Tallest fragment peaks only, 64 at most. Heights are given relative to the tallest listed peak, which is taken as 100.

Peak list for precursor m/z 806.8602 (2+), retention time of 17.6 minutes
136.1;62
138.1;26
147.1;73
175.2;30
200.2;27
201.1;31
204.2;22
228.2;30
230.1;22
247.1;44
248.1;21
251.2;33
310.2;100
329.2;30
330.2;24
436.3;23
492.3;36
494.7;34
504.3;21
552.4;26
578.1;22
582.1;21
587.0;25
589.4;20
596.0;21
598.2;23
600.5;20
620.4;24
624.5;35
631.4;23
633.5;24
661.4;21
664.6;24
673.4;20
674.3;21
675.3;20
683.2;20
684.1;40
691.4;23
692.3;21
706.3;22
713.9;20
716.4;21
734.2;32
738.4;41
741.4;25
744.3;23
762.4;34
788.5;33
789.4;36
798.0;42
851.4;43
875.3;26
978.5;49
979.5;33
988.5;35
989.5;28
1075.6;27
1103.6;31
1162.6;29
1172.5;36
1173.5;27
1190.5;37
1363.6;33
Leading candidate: MDTCSSHLNNSIYK
How sure: 99%
Error: +2.3 ppm; Share of listed intensity explained: 47%; Bond coverage: 13 of 13; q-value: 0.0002; Source protein: Proteinase-activated receptor 1 (F2r, P30558); Precursor neutral mass: 1611.706 Da
Annotation: 136.1 imm Y, 147.1 y1, 247.1 b2, 310.2 y2, 494.7 y8²⁺, 552.4 b10²⁺, 582.1 y10²⁺, 596.0 b11²⁺, 624.5 y5, 633.5 y11²⁺, 684.1 y12²⁺, 738.4 y6, 741.4 y13²⁺, 744.3 b7-H2O, 762.4 b7, 798.0 p-H2O²⁺, 851.4 y7, 875.3 b8, 988.5 y8, 1075.6 y9, 1103.6 b10, 1162.6 y10, 1172.5 b11-H2O, 1190.5 b11

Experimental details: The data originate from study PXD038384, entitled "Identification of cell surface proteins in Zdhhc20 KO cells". Taxonomy: Mus musculus. Sample conditions: material: pancreatic cancer cells; genotype: wild type (parental); extract: cell surface biotinylation enrichment. The peptides result from digestion with trypsin. Measured on Orbitrap Fusion Lumos (HCD). Low-resolution MS/MS; allow 0.5 m/z on fragment masses.